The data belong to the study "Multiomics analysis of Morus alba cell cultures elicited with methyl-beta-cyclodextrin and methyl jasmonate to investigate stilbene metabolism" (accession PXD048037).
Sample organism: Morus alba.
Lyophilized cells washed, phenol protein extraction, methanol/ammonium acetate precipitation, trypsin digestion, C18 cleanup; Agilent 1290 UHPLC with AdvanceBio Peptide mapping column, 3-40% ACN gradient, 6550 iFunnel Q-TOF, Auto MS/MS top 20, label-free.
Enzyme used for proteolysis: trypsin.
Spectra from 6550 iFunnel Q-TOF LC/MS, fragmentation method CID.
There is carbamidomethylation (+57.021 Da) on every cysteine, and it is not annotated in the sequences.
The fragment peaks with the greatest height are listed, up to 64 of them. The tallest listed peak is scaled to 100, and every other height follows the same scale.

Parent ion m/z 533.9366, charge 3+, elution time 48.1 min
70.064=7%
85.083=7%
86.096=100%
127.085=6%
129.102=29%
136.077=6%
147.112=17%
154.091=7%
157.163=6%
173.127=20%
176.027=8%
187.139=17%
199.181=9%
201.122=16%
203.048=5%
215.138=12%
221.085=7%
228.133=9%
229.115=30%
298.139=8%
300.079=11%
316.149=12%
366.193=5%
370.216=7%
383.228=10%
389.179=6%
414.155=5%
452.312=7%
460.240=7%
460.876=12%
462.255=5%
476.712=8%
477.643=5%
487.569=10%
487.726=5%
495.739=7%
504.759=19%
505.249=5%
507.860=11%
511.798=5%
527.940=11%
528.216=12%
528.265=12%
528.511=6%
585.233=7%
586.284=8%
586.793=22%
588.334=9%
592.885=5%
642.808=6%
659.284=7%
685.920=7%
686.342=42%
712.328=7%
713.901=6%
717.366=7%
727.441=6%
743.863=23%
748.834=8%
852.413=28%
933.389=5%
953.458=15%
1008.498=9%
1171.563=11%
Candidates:
1. LDSIYGSFEKPSEK | near certain
Elemental formula: C72H110N16O25
Theoretical neutral mass: 1598.7828 Da
Precursor error: +3.2 ppm
Matched intensity: 48%
Bond coverage: 9 of 13
Source protein: 60S ribosomal protein L4 (L484_003849, W9S2S7)
Order not shown by the fragments: G6-F8, P11-E13
Peak annotations: Imm-P (70.064), Imm-L/I (86.096), y1-18 (129.102), Imm-Y (136.077), y1 (147.112), a2 (201.122), b2 (229.115), b3-18 (298.139), b3 (316.149), y4 (460.240), y9(2+) (504.759), parent-17(3+) (528.265), y10(2+) (586.284), y5 (588.334), y12(2+) (686.342), y6 (717.366), y13(2+) (743.863), y9 (1008.498), y10 (1171.563)